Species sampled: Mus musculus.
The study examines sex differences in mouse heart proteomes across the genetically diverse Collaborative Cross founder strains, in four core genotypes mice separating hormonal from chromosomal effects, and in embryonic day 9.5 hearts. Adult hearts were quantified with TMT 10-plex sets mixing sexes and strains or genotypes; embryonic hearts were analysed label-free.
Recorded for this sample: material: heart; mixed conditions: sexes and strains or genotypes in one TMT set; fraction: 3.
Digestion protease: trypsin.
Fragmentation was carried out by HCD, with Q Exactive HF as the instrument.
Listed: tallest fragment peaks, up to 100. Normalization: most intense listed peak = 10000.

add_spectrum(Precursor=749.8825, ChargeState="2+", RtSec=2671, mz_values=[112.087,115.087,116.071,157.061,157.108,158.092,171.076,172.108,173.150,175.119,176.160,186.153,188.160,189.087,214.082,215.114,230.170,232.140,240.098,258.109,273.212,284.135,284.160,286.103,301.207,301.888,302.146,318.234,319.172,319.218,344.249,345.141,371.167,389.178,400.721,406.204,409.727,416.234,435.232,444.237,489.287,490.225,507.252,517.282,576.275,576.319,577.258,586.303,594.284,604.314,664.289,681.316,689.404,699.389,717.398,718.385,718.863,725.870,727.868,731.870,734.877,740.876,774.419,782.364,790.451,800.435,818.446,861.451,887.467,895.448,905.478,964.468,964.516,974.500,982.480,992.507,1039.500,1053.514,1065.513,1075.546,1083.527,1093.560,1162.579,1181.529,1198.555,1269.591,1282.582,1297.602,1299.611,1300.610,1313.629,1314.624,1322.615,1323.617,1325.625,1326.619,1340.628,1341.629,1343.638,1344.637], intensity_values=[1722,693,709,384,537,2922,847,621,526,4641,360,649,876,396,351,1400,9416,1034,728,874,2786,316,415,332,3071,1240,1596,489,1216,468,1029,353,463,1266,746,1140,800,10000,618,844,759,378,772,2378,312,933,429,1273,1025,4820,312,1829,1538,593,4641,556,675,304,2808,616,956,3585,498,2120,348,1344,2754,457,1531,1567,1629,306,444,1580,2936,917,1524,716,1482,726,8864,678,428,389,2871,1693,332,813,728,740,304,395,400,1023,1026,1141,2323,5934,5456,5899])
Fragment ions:
  175.119 y1 +R
  232.140 y2 +G
  319.172 y3 +S
  406.204 y4 +S
  507.252 y5 +T
  594.284 y6 +S
  681.316 y7 +S
  782.364 y8 +T
  895.448 y9 +L
  982.480 y10 +S
  1083.527 y11 +T
  1198.555 y12 +D
  301.207 b1 +[TMT6plex]-A
  416.234 b2 +D
  517.282 b3 +T
  604.314 b4 +S
  717.398 b5 +L
  818.446 b6 +T
  905.478 b7 +S
  992.507 b8 +S
  1093.560 b9 +T
  157.108 y1-H2O
  158.092 y1-NH3
  215.114 y2-NH3
  302.146 y3-NH3
  389.178 y4-NH3
  490.225 y5-NH3
  576.275 y6-H2O
  577.258 y6-NH3
  664.289 y7-NH3
  964.468 y10-H2O
  1065.513 y11-H2O
  1181.529 y12-NH3
  586.303 b4-H2O
  699.389 b5-H2O
  800.435 b6-H2O
  887.467 b7-H2O
  974.500 b8-H2O
  1075.546 b9-H2O
  1162.579 b10-H2O
  273.212 a1
  489.287 a3
  576.319 a4
  689.404 a5
  790.451 a6
  964.516 a8
  740.876 parent-H2O++
  171.076 internal-TS-H2O
  189.087 internal-TS
  112.087 immonium R-NH3
  230.170 intact tag
Best match: [TMT6plex]-ADTSLTSSTSSGR
Probability: 99%
Calculated monoisotopic mass: 1497.7474 Da | Precursor error: +2.1 ppm | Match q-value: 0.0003 | Protein: Synaptopodin-2 (Synpo2, Q91YE8) | Precursor neutral mass: 1497.750 Da | Residues whose order the peaks leave open: none